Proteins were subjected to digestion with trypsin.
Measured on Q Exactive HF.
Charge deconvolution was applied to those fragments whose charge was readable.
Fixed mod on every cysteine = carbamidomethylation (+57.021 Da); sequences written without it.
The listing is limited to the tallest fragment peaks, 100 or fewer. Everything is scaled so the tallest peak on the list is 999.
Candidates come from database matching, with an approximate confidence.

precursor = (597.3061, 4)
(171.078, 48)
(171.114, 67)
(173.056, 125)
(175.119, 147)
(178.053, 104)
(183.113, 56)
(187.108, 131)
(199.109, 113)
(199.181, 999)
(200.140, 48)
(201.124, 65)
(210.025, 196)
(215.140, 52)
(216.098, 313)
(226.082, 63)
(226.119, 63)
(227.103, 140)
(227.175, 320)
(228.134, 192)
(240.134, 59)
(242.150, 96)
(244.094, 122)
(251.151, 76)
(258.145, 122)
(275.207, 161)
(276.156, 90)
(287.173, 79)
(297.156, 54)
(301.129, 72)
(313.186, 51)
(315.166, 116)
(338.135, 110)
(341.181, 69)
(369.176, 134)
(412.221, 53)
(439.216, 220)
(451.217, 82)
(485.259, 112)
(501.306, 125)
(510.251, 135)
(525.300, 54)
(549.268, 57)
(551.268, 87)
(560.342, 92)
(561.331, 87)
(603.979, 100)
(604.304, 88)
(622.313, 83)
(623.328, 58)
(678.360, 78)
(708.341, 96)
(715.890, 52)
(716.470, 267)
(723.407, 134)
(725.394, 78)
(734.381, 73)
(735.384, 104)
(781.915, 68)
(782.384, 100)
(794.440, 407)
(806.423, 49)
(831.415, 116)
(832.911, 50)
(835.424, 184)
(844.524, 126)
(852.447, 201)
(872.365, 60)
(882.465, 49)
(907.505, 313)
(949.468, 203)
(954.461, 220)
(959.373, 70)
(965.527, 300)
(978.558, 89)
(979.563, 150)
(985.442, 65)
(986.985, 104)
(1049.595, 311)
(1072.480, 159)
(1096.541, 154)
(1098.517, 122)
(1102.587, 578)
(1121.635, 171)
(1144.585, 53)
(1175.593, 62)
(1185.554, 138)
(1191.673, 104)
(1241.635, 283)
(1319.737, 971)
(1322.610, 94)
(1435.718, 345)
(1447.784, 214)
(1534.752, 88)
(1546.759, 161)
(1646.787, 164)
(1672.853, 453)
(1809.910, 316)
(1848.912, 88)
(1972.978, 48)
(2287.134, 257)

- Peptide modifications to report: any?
  None.

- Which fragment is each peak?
  276.156  y2
439.216  y3
510.251  y4
623.328  y5
852.447  y7
965.527  y8
1102.587  y9
1672.853  y15
1809.910  y16
603.979  y16(3+)
1972.978  y17
986.985  y17(2+)
2287.134  y21
187.108  b2
315.166  b4
1534.752  b15
258.145  y2-H2O
835.424  y7-NH3
226.119  b3-H2O
297.156  b4-H2O
287.173  a4
216.098  SGA internal
228.134  GAV internal

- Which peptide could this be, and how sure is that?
  VSGAVYHGGDDLIHLQTIAYEK (0.99)

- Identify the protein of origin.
  Sphingosine-1-phosphate lyase (DPL1, Q05567, Saccharomyces cerevisiae), residues 169 to 190.